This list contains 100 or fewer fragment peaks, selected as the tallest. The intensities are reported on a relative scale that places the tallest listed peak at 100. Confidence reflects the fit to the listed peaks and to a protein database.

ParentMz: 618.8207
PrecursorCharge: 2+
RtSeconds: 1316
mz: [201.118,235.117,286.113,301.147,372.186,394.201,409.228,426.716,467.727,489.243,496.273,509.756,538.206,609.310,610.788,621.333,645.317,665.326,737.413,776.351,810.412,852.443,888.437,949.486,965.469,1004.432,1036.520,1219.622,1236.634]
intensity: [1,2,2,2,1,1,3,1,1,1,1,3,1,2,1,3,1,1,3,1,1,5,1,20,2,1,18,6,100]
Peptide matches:
1. SLSPDKAEHPR	99%
PTMs: none
Elemental formula: C52H85N17O18
Monoisotopic mass: 1235.6258 Da
Precursor mass error: +0.8 ppm
Intensity explained: 84%
Bond coverage: 7 of 10
Observed mass: 1235.627 Da
Peptide ends: one end was not made by the enzyme
Explained peaks:
409.228 → y(3)
426.716 → y(7) 2+
509.756 → y(9)-H2O 2+
609.310 → y(5)
737.413 → y(6)
810.412 → b(8)-H2O
852.443 → y(7)
949.486 → y(8)
965.469 → b(9)
1036.520 → y(9)
1236.634 → p

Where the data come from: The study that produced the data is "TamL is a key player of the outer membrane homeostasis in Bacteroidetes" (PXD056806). Species sampled: Flavobacterium johnsoniae. Experimental condition: medium: CYE medium. The protein sample was treated with trypsin for digestion. Data were collected on timsTOF Pro.